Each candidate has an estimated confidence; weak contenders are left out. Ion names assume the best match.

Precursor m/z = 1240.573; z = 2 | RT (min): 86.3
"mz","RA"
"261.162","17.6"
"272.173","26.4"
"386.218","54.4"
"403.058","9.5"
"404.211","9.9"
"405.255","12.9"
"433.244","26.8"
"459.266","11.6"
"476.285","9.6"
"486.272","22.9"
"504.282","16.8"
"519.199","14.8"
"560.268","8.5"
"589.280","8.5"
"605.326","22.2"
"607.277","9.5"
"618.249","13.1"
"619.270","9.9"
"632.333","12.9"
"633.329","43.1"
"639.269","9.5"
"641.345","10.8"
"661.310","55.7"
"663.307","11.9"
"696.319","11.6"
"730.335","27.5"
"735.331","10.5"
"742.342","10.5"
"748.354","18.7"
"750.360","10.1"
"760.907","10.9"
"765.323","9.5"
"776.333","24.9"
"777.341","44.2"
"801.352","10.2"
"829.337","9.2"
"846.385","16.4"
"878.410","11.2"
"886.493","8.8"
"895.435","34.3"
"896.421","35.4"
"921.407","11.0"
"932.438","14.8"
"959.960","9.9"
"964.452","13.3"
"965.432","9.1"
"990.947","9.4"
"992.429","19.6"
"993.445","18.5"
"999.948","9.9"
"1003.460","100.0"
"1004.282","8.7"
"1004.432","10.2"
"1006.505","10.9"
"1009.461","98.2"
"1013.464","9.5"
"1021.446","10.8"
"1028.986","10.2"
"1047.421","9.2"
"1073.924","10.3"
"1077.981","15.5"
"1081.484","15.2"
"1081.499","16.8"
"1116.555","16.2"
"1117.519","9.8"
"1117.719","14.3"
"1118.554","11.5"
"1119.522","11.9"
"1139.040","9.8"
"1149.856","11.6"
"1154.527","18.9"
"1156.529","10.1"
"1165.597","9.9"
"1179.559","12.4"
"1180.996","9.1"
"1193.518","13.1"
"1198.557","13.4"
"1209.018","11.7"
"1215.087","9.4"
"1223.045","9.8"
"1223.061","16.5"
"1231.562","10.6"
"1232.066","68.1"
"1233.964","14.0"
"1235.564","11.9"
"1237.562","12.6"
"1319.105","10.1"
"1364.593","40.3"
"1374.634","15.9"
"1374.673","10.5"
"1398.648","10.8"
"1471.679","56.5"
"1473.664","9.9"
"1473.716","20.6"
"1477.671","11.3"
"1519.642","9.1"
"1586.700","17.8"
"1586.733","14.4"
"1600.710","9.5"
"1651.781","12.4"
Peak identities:
261.162  int FL
272.173  y2
386.218  y3
433.244  b4
476.285  a5
486.272  b5-H2O
504.282  b5
605.326  a6
633.329  b6
661.310  y5
730.335  b7-H2O
748.354  b7
776.333  y6
895.435  b8
992.429  b9-NH3
1003.460  y8
1009.461  b9
1116.555  y9
1154.527  y19^2
1231.562  precursor-H2O^2
1232.066  precursor-NH3^2
1235.564  b11
1364.593  b12
1374.634  y11
1471.679  y12
1477.671  b13
Proposed peptide: TAFLAEDFNPEEINLDC[+71.0371]TNPR [0.99]
Modified residues: propionamide on C17
Molecular formula: C107H162N28O38S
Explained intensity: 49%
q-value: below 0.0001
Stretches of unproven order: T1-A2, F3-L4, N14-L15, C17-T18, P20-R21

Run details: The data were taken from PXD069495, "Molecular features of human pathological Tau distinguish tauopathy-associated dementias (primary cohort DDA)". Species: Homo sapiens. The sample was digested using trypsin. Mass spectrometer: timsTOF Pro.